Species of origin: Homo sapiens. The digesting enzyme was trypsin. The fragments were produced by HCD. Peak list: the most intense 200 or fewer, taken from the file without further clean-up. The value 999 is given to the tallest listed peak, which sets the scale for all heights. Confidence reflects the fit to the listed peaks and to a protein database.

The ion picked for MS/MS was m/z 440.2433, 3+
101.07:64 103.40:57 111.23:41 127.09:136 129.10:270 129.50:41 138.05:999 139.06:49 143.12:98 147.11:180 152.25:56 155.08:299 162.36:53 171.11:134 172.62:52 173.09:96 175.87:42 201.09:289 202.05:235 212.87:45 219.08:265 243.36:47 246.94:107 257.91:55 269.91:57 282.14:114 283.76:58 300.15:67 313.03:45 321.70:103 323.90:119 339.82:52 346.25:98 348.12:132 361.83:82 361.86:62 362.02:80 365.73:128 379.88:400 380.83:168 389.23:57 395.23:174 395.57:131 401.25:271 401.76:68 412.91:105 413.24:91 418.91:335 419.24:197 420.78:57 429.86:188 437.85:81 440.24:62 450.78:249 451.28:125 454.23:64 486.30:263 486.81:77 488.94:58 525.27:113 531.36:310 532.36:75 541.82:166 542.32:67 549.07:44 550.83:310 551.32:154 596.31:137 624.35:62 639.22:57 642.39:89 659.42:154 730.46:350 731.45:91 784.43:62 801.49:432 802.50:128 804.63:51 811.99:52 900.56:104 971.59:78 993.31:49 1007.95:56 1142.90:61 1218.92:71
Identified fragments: 147.11 -> y1 +K, 346.25 -> y3 +AK, 531.36 -> y5 +GK, 659.42 -> y6 +Q, 730.46 -> y7 +A, 365.73 -> y7++, 801.49 -> y8 +A, 401.25 -> y8++, 900.56 -> y9 +V, 450.78 -> y9++, 486.30 -> y10++ +A, 550.83 -> y11++ +E, 624.35 -> y12++ +M(+15.99), 219.08 -> b2 +AM(+15.99), 348.12 -> b3 +E, 129.10 -> y1-H2O, 642.39 -> y6-NH3, 321.70 -> y6-NH3++, 541.82 -> y11-H2O++, 155.08 -> b2-CH4SO, 454.23 -> b5-CH4SO, 525.27 -> b6-CH4SO, 596.31 -> b7-CH4SO, 418.91 -> prec-CH4SO+++, 101.07 -> imm(Q), 419.24 -> prec-CH4SO+++ isotope, 451.28 -> y9++ isotope, 486.81 -> y10++ isotope, 542.32 -> y11-H2O++ isotope, 551.32 -> y11++ isotope, 802.50 -> y8 isotope
Best hit: AM(+15.99)EAVAAQGKAKK
Assignment confidence: 99%
Modified residues: oxidation on M2; Formula: C55H99N17O18S; Calculated monoisotopic mass: 1317.7075 Da; Error: +0.5 ppm; Matched intensity: 50%; Protein match: Phosphoglycerate mutase 1 (PGAM1, P18669); Protein's organism: Homo sapiens